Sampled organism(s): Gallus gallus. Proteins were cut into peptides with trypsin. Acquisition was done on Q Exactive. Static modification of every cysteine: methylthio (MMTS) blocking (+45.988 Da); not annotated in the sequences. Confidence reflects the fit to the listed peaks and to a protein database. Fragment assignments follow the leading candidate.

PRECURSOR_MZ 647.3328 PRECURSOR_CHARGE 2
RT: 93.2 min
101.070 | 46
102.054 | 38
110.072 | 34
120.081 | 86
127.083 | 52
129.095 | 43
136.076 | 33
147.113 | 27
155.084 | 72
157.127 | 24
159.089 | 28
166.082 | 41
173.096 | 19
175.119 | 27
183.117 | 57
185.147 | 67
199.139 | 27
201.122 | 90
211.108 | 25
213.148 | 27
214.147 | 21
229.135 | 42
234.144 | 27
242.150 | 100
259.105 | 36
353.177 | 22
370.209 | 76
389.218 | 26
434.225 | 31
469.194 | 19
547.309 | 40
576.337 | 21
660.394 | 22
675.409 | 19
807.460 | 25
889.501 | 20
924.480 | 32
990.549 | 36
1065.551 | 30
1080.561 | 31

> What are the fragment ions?
102.054 -> a1, 120.081 -> immonium F, 147.113 -> y1, 201.122 -> a2, 211.108 -> b2-H2O, 234.144 -> y2, 434.225 -> y4, 469.194 -> b4-H2O, 547.309 -> y5, 660.394 -> y6, 807.460 -> y7, 1065.551 -> y9

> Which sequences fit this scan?
EVEEFILAESK
Posterior probability: 99%
Other candidates: none found
Probably co-isolated: GPFTDVVTTNLK (2+), giving 576.337 -> y5, 675.409 -> y6, 889.501 -> y8, 990.549 -> y9